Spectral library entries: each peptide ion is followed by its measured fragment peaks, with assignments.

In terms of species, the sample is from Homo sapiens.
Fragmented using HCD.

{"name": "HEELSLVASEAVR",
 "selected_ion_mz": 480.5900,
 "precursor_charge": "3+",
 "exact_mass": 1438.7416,
 "msms": [[110.072, 0.11, "immonium H"], [120.082, 0.05], [129.103, 0.07], [130.087, 0.01], [131.083, 0.01, "int(AS-CO)"], [136.076, 0.07], [143.119, 0.07, "int(VA-CO)"], [159.077, 0.03, "int(AS)"], [171.114, 0.06, "int(VA)"], [175.120, 0.18, "y1"], [201.124, 0.02, "int(LS)"], [207.113, 0.02], [213.995, 0.02], [217.082, 0.05, "int(SE)"], [221.129, 0.09], [241.998, 0.01], [249.100, 0.02, "b2-H2O"], [249.124, 0.02], [249.161, 0.01], [257.161, 0.05, "y2-NH3"], [267.110, 0.16, "b2"], [270.109, 0.03, "int(ASE-H2O)"], [274.188, 0.05, "y2"], [288.120, 0.05, "int(ASE)"], [298.640, 0.01, "b5++"], [307.668, 0.02, "y6-H2O++"], [328.199, 0.01, "y3-NH3"], [345.225, 0.23, "y3"], [357.202, 0.02, "y7-H2O++"], [359.157, 0.02, "int(ASEA)"], [367.689, 0.01], [378.142, 0.08, "b3-H2O"], [387.190, 0.02, "int(VASE)"], [396.154, 0.13, "b3"], [404.712, 0.01, "b7++"], [454.974, 0.13], [456.256, 0.02, "y4-H2O"], [464.962, 0.05], [465.957, 0.07], [474.269, 0.18, "y4"], [486.301, 0.01], [490.960, 0.03], [491.227, 0.02, "b4-H2O"], [492.225, 0.01], [509.240, 0.15, "b4"], [543.289, 0.02, "y5-H2O"], [561.301, 0.68, "y5"], [578.259, 0.40, "b5-H2O"], [584.836, 0.01], [585.375, 0.05], [596.269, 0.28, "b5"], [614.333, 0.10, "y6-H2O"], [615.324, 0.07], [632.339, 1.00, "y6"], [663.350, 0.02], [681.359, 0.08, "a6"], [691.343, 0.38, "b6-H2O"], [709.354, 0.45, "b6"], [713.394, 0.04, "y7-H2O"], [714.411, 0.11], [731.408, 0.19, "y7"], [808.421, 0.09, "b7"], [844.484, 0.01, "y8"], [1187.734, 0.02]]}
Match confidence: firm

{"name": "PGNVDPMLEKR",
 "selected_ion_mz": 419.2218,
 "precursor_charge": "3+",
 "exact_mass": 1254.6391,
 "msms": [[120.081, 0.03], [127.088, 0.05, "a2"], [129.066, 0.02], [129.103, 0.13], [136.077, 0.11], [147.114, 0.04], [149.025, 0.05], [153.103, 0.13], [155.083, 0.12, "b2"], [169.098, 0.02], [172.073, 0.13, "int(GN)"], [175.120, 0.20, "y1"], [186.125, 0.14, "int(NV-CO)"], [201.088, 0.04], [201.107, 0.18, "int(PM-CO)"], [204.136, 0.20], [207.113, 0.04], [214.120, 0.08, "int(NV)"], [226.120, 0.03], [229.102, 0.15, "int(PM)"], [240.136, 0.02], [257.064, 0.04], [269.126, 0.22, "b3"], [271.141, 0.04, "int(GNV)"], [303.216, 0.45, "y2"], [312.121, 0.02], [317.220, 0.18], [329.148, 0.05, "int(NVD)"], [340.199, 0.15, "a4"], [342.187, 0.04, "int(PML)"], [351.169, 0.03, "b4-NH3"], [368.195, 0.23, "b4"], [369.142, 0.02], [384.154, 0.11], [386.170, 0.11, "int(GNVD)"], [387.223, 0.33, "y6++"], [394.211, 0.03], [399.230, 0.02], [414.243, 0.04], [432.260, 0.36, "y3"], [437.218, 0.11], [438.207, 0.05], [448.190, 0.04], [455.229, 0.04, "a5"], [460.225, 0.04], [465.212, 0.09, "b5-H2O"], [466.197, 0.17, "b5-NH3"], [471.229, 0.07, "int(PMLE)"], [480.284, 0.13], [483.223, 1.00, "b5"], [502.272, 0.02, "int(MLEK)"], [528.320, 0.02, "y4-NH3"], [545.344, 0.93, "y4"], [551.322, 0.17], [573.311, 0.03], [579.804, 0.04, "y10++"], [580.278, 0.14, "b6"], [662.353, 0.05], [676.386, 0.27, "y5"], [680.363, 0.07], [702.357, 0.02], [711.317, 0.14, "b7"], [773.439, 0.38, "y6"], [888.467, 0.10, "y7"]]}
Match confidence: firm

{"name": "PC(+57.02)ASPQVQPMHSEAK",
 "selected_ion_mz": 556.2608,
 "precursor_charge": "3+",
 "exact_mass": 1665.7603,
 "msms": [[129.102, 0.25, "y1-H2O"], [130.086, 0.12, "y1-NH3"], [133.043, 0.07, "immonium C(cam)"], [147.113, 0.15, "y1"], [201.123, 0.10, "y2-NH3"], [216.134, 0.06], [218.150, 0.07, "y2"], [226.119, 0.15, "int(PQ)"], [228.135, 0.06, "int(QV)"], [230.096, 0.04, "a2"], [243.114, 0.04], [258.091, 0.08, "b2"], [265.624, 0.06], [321.139, 0.11], [329.128, 0.07, "b3"], [398.151, 0.09, "b4-H2O"], [400.193, 0.08, "y7++"], [416.160, 0.32, "b4"], [434.224, 0.08, "y4"], [455.211, 0.05], [455.710, 0.07, "y8-NH3++"], [487.327, 0.06], [487.919, 0.07], [493.591, 0.43], [499.599, 0.10], [522.267, 0.07], [525.803, 0.03], [526.308, 0.06], [530.239, 0.14], [535.750, 0.09], [550.619, 0.07], [553.277, 0.07, "y5-H2O"], [571.284, 0.16, "y5"], [582.236, 0.06, "int(PMHSE)"], [582.325, 0.10], [606.800, 0.09], [607.289, 0.06], [610.290, 0.09], [615.797, 0.13], [625.274, 0.06], [626.312, 0.10, "y11++"], [641.272, 0.54, "b6"], [653.275, 0.08, "int(PMHSEA)"], [679.377, 0.13], [684.346, 0.12], [702.325, 0.08, "y6"], [704.354, 0.07], [712.336, 0.08], [721.384, 0.12], [723.327, 0.06], [737.309, 0.09], [740.341, 0.14, "b7"], [781.367, 0.10, "y7-H2O"], [799.377, 1.00, "y7"], [853.357, 0.05], [890.447, 0.10], [909.416, 0.03], [910.408, 0.17, "y8-NH3"], [940.955, 0.11], [946.465, 0.08], [958.450, 0.07], [959.436, 0.04], [992.486, 0.09], [1026.512, 0.07, "y9"]]}
Match confidence: firm

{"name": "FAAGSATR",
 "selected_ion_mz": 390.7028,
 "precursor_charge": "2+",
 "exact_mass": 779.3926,
 "msms": [[115.087, 0.01, "int(AA-CO)"], [120.081, 0.65, "immonium F"], [143.081, 0.01, "int(AA)"], [149.023, 0.99], [158.092, 0.01, "y1-NH3"], [167.034, 0.18], [175.119, 0.04, "y1"], [191.118, 0.46, "a2"], [219.112, 0.33, "b2"], [237.126, 0.01, "y5-H2O++"], [251.045, 0.01], [259.140, 0.03, "y2-NH3"], [272.645, 0.02, "y6-H2O++"], [276.166, 0.01, "y2"], [290.149, 0.02, "b3"], [330.176, 0.01, "y3-NH3"], [347.204, 0.03, "y3"], [434.234, 0.06, "y4"], [473.244, 0.01, "y5-H2O"], [491.256, 0.32, "y5"], [544.283, 0.03, "y6-H2O"], [545.270, 0.02, "y6-NH3"], [562.293, 1.00, "y6"], [633.330, 0.33, "y7"]]}
Match confidence: firm